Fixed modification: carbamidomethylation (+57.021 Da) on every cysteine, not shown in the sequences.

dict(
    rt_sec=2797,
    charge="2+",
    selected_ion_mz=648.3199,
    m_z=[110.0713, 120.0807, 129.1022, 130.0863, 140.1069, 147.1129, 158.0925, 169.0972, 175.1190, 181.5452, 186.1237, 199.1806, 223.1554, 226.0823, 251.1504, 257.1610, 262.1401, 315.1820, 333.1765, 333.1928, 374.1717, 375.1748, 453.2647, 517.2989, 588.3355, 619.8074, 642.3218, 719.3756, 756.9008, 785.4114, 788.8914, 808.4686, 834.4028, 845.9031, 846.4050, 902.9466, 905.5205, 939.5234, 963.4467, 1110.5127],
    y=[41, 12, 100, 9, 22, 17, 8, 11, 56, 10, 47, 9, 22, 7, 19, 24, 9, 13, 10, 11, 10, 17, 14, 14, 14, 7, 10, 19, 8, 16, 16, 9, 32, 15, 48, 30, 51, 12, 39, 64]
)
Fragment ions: 129.1022 [y1-18]; 1110.5127 [y9]; 186.1237 [b2]; 834.4028 [y7]; 719.3756 [y6]; 147.1129 [y1]; 517.2989 [y4]; 588.3355 [y5]; 315.1820 [b3-18]; 120.0807 [Imm-F]; 169.0972 [b2-17]; 333.1928 [b3]; 333.1765 [y3]; 262.1401 [y2]; 130.0863 [y1-17]; 619.8074 [y10^2]
Candidates, best first:
1) GKFEDMAK(prop)ADK | 0.90
PTMs: propionylation on K8
Chemical formula: C56H90N14O19S
Theoretical neutral mass: 1294.6227 Da
Precursor mass error: +1.9 ppm
Cleavages seen: 10 of 10
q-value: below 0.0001
Neutral mass: 1294.625 Da

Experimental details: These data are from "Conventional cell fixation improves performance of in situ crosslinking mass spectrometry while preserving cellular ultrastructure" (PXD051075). Species listed for the study: Escherichia coli and Homo sapiens. Conditions of this sample: strain: A549; material: cells; treatment: no fixation; dose: 1 mM labeling reagent; time: 30 min labeling; medium: Ham's F-12K with 10% FBS. The protein sample was treated with trypsin for digestion. The fragmentation method was HCD, and the measurements were made on Orbitrap Eclipse.